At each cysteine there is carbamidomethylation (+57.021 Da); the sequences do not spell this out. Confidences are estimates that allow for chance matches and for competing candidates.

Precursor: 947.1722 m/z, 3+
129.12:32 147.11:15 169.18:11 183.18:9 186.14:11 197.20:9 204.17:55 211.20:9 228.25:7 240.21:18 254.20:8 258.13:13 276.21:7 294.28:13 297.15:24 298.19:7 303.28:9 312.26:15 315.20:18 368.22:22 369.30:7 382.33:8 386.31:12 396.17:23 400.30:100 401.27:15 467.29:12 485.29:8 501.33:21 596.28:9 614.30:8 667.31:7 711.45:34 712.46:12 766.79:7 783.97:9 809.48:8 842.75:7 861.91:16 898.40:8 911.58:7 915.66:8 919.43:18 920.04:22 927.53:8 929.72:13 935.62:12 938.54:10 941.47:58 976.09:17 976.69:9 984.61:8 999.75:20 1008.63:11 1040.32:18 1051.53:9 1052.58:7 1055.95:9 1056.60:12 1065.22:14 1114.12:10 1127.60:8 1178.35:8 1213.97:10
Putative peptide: EQGVAEFKLPDRVECVASLPLTPVGK
Posterior probability: 0.99
Modified residues: only the fixed ones; Elemental formula: C126H207N33O39S; Cleavages seen: 17 of 25; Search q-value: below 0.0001; Observed mass: 2838.495 Da; Order taken from the database: E1-Q2, P10-V16, P20-L21
Peak annotations:
m/z 147.11: y1 +K
m/z 204.17: y2 +G
m/z 303.28: y3 +V
m/z 400.30: y4 +P
m/z 501.33: y5 +T
m/z 711.45: y7 +PL
m/z 911.58: y9 +SL
m/z 919.43: y17^2+
m/z 976.09: y18^2+ +L
m/z 1040.32: y19^2+ +K
m/z 1178.35: y21^2+ +EF
m/z 1213.97: y22^2+ +A
m/z 809.48: y22^3+
m/z 842.75: y23^3+ +V
m/z 258.13: b2 +EQ
m/z 315.20: b3 +G
m/z 485.29: b5 +VA
m/z 614.30: b6 +E
m/z 929.72: b16^2+
m/z 1008.63: b18^2+ +AS
m/z 1065.22: b19^2+ +L
m/z 129.12: y1-H2O
m/z 186.14: y2-H2O
m/z 382.33: y4-H2O
m/z 240.21: b2-H2O
m/z 297.15: b3-H2O
m/z 396.17: b4-H2O
m/z 467.29: b5-H2O
m/z 596.28: b6-H2O
m/z 984.61: b9-H2O
m/z 999.75: b18-H2O^2+
m/z 941.47: parent-H2O^3+
m/z 401.27: y4 M+1
m/z 712.46: y7 M+1

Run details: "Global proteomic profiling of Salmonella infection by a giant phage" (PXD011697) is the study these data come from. Sample organism: Salmonella phage SPN3US. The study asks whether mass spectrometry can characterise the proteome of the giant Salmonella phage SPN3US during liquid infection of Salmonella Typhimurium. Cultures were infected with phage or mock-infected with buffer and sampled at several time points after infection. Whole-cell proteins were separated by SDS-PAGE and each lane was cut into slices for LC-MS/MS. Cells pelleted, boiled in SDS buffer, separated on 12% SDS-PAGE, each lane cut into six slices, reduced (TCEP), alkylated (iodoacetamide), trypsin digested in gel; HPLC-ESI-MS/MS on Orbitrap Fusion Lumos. Sample conditions: material: cells; medium: M9CA medium with glucose. Enzyme used for proteolysis: trypsin. Note that the instrument was Orbitrap Fusion Lumos. MS2 resolution: low (0.5 m/z tolerance).